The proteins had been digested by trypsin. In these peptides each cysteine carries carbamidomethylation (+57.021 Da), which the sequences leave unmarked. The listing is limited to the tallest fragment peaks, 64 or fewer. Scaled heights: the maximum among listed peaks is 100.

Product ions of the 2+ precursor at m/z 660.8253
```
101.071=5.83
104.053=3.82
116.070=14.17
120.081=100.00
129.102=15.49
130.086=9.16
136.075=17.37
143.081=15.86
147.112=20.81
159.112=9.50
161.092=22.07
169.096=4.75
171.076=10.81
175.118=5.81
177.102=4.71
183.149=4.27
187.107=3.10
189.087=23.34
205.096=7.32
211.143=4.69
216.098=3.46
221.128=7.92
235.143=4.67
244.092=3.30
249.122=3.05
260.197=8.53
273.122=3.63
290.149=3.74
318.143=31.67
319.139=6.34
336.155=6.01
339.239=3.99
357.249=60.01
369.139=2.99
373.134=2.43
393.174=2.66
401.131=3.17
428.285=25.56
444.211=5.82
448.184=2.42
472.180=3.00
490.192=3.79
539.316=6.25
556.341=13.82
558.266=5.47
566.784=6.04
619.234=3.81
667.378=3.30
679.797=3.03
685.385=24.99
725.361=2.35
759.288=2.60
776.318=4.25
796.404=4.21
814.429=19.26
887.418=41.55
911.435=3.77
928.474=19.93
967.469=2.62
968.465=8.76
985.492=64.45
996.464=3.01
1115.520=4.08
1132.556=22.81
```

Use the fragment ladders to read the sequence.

Precursor m/z = 660.8253, charge = 2+, neutral mass = 1319.636 Da.

y-ion series, C-terminus onward, starting at 19.018 (water plus a proton):
y1 147.112: +128.094 = K
y2 260.197: +113.085 = L/I
y3 357.249: +97.052 = P
y4 428.285: +71.036 = A
y5 556.341: +128.056 = Q
y6 685.385: +129.044 = E
y7 814.429: +129.044 = E
y8 928.474: +114.045 = N
y9 985.492: +57.018 = G
y10 1132.556: +147.064 = F
From the final y ion to the full peptide (MH+): 188.09 = a gap that may be S + T (this step gives no order)

b fragments, read from the N-terminus, starting with one proton (1.007):
b2 189.087: +188.080 = a gap that may be G + M, or S + T (this step gives no order)
b3 336.155: +147.068 = F
b4 393.174: +57.019 = G

What the steps support is <gap 188.080>FGNEEQAPLK; they leave the rest open. Read L as L or I.

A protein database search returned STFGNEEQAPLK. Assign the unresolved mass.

- ST: calculated 188.080, observed 188.080
Calculated mass 1319.636 Da; observed 1319.636 Da.

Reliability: almost certain
Ion assignments:
* 120.081 = F immonium
* 985.492 = y9
* 357.249 = y3
* 318.143 = b3-H2O
* 428.285 = y4
* 685.385 = y6
* 189.087 = b2
* 1132.556 = y10
* 161.092 = a2
* 147.112 = y1
* 928.474 = y8
* 814.429 = y7
* 129.102 = y1-H2O
* 556.341 = y5
* 171.076 = b2-H2O
* 130.086 = y1-NH3
* 968.465 = y9-NH3
* 260.197 = y2
* 221.128 = internal-TF-CO
* 205.096 = internal-FG
* 319.139 = internal-FGN
* 539.316 = y5-NH3
* 566.784 = y10^2
* 336.155 = b3
* 101.071 = Q immonium
* 558.266 = y10-NH3^2
* 169.096 = internal-AP
* 177.102 = internal-FG-CO
* 211.143 = internal-PL
* 183.149 = internal-PL-CO
* 339.239 = y3-H2O
* 619.234 = b6-NH3
* 490.192 = b5-NH3
* 216.098 = internal-NE-CO
* 244.092 = internal-NE
* 667.378 = y6-H2O
* 249.122 = internal-TF
* 393.174 = b4
* 373.134 = internal-NEE
* 448.184 = internal-FGNE